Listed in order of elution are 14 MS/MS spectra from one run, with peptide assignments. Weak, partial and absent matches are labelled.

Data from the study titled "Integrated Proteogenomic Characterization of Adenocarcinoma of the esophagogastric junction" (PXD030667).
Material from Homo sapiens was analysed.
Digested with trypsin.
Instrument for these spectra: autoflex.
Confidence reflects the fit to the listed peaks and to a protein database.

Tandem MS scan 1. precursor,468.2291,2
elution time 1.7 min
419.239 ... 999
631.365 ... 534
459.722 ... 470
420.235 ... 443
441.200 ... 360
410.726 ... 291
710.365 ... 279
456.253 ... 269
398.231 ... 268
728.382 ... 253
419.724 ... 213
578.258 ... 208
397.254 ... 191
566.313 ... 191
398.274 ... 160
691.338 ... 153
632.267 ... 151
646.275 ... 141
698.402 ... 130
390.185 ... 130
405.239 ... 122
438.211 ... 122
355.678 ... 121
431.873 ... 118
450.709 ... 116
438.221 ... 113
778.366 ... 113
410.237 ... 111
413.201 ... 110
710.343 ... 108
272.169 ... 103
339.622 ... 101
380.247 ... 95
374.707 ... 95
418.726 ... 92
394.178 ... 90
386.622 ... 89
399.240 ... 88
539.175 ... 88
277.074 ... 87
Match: RRS(+79.97)PSPR (moderate) / RRSPS(+79.97)PR (very low)
Localization is not certain.
Labelled peaks, taking the likeliest candidate: 272.169 y2; 390.185 y6++; 419.239 prec-H3PO4++; 456.253 y4; 459.722 prec-NH3++; 566.313 b5-H3PO4; 646.275 b5-H2O

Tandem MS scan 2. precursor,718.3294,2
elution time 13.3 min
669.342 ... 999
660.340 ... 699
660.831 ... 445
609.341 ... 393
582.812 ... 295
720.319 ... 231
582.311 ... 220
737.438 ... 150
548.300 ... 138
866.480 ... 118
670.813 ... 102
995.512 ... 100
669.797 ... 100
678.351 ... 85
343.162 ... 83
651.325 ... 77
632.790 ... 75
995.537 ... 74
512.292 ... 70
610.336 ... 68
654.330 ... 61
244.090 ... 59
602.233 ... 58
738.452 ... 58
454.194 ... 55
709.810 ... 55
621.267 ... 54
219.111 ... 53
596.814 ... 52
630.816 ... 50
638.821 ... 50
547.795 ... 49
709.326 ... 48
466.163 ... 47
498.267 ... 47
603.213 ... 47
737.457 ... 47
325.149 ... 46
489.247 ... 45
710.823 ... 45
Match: SSS(+79.97)VEEKPLSHR (high)
Elemental formula: C56H95N18O24P
Precursor error: -4.3 ppm
Cleavages seen: 6 of 11
Species: Homo sapiens
Labelled peaks: 244.090 b3-H3PO4; 343.162 b4-H3PO4; 498.267 y8++; 512.292 y4; 547.795 y9++; 582.311 y10-H3PO4++; 582.812 y10-H3PO4++ isotope; 609.341 y5; 669.342 prec-H3PO4++; 709.326 prec-H2O++; 709.810 prec-NH3++; 737.438 y6; 866.480 y7; 995.537 y8

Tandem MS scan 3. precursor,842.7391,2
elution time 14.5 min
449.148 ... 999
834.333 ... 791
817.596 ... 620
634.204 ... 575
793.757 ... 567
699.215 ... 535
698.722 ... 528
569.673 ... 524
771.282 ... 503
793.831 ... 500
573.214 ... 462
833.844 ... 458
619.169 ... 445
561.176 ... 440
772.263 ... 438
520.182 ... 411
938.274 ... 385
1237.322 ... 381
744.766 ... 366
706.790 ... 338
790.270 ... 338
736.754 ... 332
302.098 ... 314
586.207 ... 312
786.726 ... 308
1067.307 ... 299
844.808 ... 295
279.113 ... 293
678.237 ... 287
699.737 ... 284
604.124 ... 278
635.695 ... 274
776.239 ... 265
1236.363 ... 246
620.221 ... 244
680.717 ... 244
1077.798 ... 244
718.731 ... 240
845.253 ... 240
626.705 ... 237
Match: NAEEES(+79.97)ES(+79.97)EAEEGD (high)
Elemental formula: C57H87N15O40P2
Precursor error: -4.4 ppm
Cleavages seen: 3 of 13
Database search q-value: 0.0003
Species: Homo sapiens
Labelled peaks: 302.098 y3-H2O; 449.148 y4; 520.182 y5; 573.214 b5; 771.282 b7-H3PO4; 793.757 prec-H3PO4++; 938.274 b8-H3PO4; 1067.307 b9-H3PO4

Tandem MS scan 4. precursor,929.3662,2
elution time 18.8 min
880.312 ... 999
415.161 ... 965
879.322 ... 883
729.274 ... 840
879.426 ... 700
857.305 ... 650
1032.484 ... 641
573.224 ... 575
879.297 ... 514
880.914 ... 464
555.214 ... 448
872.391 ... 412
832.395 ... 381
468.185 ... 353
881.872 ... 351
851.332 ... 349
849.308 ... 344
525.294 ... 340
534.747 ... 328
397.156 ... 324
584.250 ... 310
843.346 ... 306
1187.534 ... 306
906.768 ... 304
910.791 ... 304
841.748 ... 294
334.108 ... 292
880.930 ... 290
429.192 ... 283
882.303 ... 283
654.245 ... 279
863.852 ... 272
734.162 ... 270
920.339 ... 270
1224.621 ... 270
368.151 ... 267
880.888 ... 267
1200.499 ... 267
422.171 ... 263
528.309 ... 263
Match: NDGQASSS(+79.97)PPSESMGQAK (low) / NDGQASS(+79.97)SPPSESMGQAK (very low)
Localization is not certain.
Labelled peaks, taking the likeliest candidate: 415.161 b4; 468.185 b5-H2O; 555.214 b6-H2O; 573.224 b6; 729.274 b8-H3PO4; 1187.534 y12-H3PO4

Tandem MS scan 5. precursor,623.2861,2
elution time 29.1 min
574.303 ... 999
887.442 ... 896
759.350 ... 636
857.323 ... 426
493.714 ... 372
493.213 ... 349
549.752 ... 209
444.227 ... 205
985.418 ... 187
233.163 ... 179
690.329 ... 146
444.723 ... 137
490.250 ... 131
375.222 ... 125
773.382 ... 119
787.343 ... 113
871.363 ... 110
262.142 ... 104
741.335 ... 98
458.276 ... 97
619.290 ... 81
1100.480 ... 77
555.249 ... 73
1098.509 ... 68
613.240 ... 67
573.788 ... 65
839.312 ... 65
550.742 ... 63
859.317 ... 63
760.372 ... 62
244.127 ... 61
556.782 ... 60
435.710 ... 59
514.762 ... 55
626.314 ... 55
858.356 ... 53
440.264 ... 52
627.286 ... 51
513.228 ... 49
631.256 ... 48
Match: FIKS(+79.97)AEDLDK (very high)
Elemental formula: C52H85N12O21P
Precursor error: -9.1 ppm
Cleavages seen: 8 of 9
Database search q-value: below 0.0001
Labelled peaks: 233.163 a2; 244.127 y2-H2O; 262.142 y2; 375.222 y3; 444.227 y8-H3PO4++; 458.276 b4-H3PO4; 490.250 y4; 493.213 y8++; 493.714 y8++ isotope; 549.752 y9++; 574.303 prec-H3PO4++; 619.290 y5; 627.286 b5; 690.329 y6; 759.350 y7-H3PO4; 773.382 b7-H3PO4; 839.312 y7-H2O; 857.323 y7; 871.363 b7; 887.442 y8-H3PO4; 985.418 y8; 1098.509 y9

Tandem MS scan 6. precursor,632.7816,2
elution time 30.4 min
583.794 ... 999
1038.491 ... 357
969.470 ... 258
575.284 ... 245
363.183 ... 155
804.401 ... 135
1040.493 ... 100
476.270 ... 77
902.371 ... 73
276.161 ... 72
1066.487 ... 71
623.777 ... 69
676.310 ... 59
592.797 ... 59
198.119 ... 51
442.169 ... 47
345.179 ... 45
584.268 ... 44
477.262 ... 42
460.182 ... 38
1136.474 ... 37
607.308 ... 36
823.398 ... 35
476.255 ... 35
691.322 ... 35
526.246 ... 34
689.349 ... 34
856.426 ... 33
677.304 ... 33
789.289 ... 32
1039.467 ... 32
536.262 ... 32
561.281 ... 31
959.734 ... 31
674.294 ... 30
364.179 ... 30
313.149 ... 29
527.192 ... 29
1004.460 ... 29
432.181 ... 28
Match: KS(+79.97)FSQMISEK (high) / KSFS(+79.97)QMISEK (very low)
Localization is not certain.
Elemental formula: C51H86N13O20PS
Precursor error: -6.6 ppm
Cleavages seen: 5 of 9
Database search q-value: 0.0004
Species: Homo sapiens
Labelled peaks, taking the likeliest candidate: 198.119 b2-H3PO4; 345.179 y3-H2O; 363.183 y3; 476.270 y4; 583.794 prec-H3PO4++; 607.308 y5; 623.777 prec-H2O++; 691.322 b6-H3PO4; 789.289 b6; 804.401 b7-H3PO4; 902.371 b7; 969.470 y8; 1038.491 y9-H3PO4; 1136.474 y9

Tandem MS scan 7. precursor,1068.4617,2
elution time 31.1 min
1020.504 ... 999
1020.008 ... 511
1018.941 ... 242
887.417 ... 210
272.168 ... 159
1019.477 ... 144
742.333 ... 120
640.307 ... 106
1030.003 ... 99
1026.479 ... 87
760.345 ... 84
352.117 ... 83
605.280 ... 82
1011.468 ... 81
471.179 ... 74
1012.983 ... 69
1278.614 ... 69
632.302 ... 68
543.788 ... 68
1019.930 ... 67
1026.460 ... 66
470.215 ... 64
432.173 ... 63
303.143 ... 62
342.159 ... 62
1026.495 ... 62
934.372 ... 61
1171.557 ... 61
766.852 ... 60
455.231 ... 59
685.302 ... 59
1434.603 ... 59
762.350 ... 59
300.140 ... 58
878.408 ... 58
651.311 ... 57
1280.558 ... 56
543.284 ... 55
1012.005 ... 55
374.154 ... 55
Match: ASLSQTDGPPAGS(+79.97)PGQDSDLR (low)
Labelled peaks: 605.280 y5; 685.302 b7-H2O; 742.333 b8-H2O; 760.345 b8; 887.417 y8; 1019.477 prec-H3PO4++; 1278.614 y13-H3PO4

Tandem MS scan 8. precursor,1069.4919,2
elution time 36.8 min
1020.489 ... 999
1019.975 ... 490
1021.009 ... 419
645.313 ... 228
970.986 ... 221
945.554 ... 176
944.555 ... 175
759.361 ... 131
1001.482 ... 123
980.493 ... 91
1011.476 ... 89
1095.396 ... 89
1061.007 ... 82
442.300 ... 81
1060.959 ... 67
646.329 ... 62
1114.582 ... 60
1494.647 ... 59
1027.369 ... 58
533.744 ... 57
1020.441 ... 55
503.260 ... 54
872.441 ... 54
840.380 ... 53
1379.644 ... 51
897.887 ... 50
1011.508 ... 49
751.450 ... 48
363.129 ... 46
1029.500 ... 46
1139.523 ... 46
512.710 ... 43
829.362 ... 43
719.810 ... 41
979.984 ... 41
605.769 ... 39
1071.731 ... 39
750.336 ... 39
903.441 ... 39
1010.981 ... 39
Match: RDTQS(+79.97)NELIEINPQSEGK (moderate) / RDT(+79.97)QSNELIEINPQSEGK (very low)
Localization is not certain.
Species: Homo sapiens
Labelled peaks, taking the likeliest candidate: 645.313 y6; 759.361 y7; 872.441 y8; 1001.482 y9; 1020.489 prec-H3PO4++; 1060.959 prec-NH3++; 1114.582 y10; 1379.644 b11

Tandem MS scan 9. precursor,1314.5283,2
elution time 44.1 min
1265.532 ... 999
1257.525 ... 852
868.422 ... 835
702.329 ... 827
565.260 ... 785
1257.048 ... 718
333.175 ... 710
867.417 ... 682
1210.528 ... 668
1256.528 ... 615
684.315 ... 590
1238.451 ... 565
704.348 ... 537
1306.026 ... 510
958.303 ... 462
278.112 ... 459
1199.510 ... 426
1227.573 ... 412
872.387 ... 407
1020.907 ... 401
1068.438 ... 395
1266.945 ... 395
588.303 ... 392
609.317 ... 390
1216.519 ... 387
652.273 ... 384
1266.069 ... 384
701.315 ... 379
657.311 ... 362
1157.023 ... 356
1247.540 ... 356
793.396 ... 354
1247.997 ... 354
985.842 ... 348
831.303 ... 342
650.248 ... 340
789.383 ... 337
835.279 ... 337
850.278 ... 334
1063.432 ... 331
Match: DSLEKES(+79.97)SDDDTPFDGSNYLADK (very low) / DSLEKESS(+79.97)DDDTPFDGSNYLADK (very low) / DSLEKESSDDDT(+79.97)PFDGSNYLADK (very low)
Localization is not certain.
Labelled peaks, taking the likeliest candidate: 333.175 y3; 609.317 y5; 684.315 b6-H2O; 702.329 b6; 867.417 y8; 1247.997 y22-H2O++; 1265.532 prec-H3PO4++; 1306.026 prec-NH3++

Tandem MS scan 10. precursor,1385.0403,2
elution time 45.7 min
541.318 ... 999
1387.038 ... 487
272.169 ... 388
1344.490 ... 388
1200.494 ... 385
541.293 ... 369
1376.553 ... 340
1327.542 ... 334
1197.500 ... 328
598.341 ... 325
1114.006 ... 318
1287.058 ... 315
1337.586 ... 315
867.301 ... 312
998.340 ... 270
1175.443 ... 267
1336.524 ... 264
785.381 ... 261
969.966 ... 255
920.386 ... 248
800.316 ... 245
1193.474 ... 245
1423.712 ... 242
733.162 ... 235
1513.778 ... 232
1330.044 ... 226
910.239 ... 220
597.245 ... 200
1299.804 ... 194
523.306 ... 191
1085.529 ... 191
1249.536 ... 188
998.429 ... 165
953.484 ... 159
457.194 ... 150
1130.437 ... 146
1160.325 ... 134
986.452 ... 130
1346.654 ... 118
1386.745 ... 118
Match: YDS(+79.97)DGDKS(+79.97)DDLVVDVSNEDPATPR (high)
Elemental formula: C107H167N29O53P2
Precursor error: -2.8 ppm
Cleavages seen: 6 of 23
Species: Homo sapiens
Labelled peaks: 272.169 y2; 523.306 y5-H2O; 541.318 y5; 733.162 b6; 785.381 y7; 969.966 y18-H3PO4++; 986.452 y9; 1085.529 y10; 1160.325 b10-H3PO4; 1200.494 b22-H3PO4++; 1376.553 prec-NH3++

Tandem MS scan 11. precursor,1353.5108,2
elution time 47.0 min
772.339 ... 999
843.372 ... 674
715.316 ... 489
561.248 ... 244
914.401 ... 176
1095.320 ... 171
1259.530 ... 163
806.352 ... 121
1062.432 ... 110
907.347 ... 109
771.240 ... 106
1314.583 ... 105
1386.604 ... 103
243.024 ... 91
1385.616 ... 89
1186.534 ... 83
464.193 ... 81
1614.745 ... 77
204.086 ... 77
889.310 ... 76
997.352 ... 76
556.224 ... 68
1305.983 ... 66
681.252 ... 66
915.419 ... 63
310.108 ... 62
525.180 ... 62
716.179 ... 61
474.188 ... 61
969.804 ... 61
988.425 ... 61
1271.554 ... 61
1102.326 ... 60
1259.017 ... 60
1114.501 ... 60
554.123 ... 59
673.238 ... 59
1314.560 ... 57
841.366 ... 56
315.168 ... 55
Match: FSFC(+57.02)C(+57.02)S(+79.97)PEPEAEAEAAAGPGPC(+57.02)ER (moderate) / FS(+79.97)FC(+57.02)C(+57.02)SPEPEAEAEAAAGPGPC(+57.02)ER (very low)
Localization is not certain.
Species: Homo sapiens
Labelled peaks, taking the likeliest candidate: 464.193 y3; 561.248 y4; 715.316 y6; 772.339 y7; 806.352 y16++; 843.372 y8; 914.401 y9; 997.352 b8-H3PO4; 1095.320 b8; 1114.501 y11; 1314.583 y13; 1385.616 y14

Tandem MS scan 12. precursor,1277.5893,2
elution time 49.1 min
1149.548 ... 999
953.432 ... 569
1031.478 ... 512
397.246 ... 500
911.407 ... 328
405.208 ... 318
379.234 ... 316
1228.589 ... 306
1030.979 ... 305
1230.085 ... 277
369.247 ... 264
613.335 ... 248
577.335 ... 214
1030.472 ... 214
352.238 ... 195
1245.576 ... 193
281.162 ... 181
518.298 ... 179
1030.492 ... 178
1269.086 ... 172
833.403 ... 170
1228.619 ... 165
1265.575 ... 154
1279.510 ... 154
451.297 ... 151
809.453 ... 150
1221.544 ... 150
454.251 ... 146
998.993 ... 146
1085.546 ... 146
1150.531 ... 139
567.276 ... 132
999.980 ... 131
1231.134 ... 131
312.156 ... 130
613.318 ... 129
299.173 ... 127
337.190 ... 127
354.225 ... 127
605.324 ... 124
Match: LPSVPTVDSVS(+79.97)QDPVSNM(+15.99)SITER (low) / LPSVPTVDS(+79.97)VSQDPVSNM(+15.99)SITER (very low)
Localization is not certain.
Species: Homo sapiens
Labelled peaks, taking the likeliest candidate: 312.156 DPV internal; 369.247 a4; 379.234 b4-H2O; 397.246 b4; 405.208 y3; 518.298 y4; 577.335 b6-H2O; 605.324 y5; 809.453 b8; 953.432 y8; 1030.492 y19-H3PO4++; 1149.548 y10; 1228.589 prec-H3PO4++; 1269.086 prec-NH3++

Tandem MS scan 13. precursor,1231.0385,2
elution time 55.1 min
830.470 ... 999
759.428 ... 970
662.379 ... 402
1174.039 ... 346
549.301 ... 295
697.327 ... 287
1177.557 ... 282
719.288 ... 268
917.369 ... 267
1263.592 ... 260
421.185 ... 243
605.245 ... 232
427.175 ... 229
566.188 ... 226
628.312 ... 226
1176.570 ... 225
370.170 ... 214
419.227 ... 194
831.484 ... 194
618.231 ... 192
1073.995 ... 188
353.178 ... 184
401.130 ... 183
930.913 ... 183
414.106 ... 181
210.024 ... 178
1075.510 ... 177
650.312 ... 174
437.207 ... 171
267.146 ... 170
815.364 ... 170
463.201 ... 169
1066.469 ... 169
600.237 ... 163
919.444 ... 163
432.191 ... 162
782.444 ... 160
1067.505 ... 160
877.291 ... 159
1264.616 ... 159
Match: DSS(+79.97)LTC(+57.02)LAGNVSAC(+57.02)DAPILSSSR (low) / DS(+79.97)SLTC(+57.02)LAGNVSAC(+57.02)DAPILSSSR (very low) / DSSLT(+79.97)C(+57.02)LAGNVSAC(+57.02)DAPILSSSR (very low)
Localization is not certain.
Species: Homo sapiens
Labelled peaks, taking the likeliest candidate: 549.301 y5; 566.188 b5-H2O; 662.379 y6; 759.428 y7; 830.470 y8; 1176.570 y11; 1263.592 y12

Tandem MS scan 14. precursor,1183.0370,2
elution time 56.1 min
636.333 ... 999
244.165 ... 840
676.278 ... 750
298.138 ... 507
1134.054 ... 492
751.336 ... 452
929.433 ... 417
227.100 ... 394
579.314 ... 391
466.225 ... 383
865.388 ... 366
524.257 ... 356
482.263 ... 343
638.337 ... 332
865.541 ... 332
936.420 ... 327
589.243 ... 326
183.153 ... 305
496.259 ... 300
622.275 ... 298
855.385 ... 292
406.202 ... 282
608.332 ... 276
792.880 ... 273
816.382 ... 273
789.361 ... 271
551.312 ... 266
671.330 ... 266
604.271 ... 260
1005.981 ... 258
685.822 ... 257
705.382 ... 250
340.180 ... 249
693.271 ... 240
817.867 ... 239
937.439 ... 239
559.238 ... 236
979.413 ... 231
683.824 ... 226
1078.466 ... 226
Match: IPEAPAGPPS(+79.97)DFGLFLSDDDPK (high)
Elemental formula: C104H154N23O38P
Precursor error: +1.3 ppm
Cleavages seen: 8 of 21
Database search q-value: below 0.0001
Species: Homo sapiens
Labelled peaks: 244.165 y2; 298.138 PEA internal; 340.180 b3; 579.314 b6; 589.243 y5; 636.333 b7; 676.278 y6; 789.361 y7; 816.382 y15-H3PO4++; 936.420 y8; 979.413 b10-H2O; 1134.054 prec-H3PO4++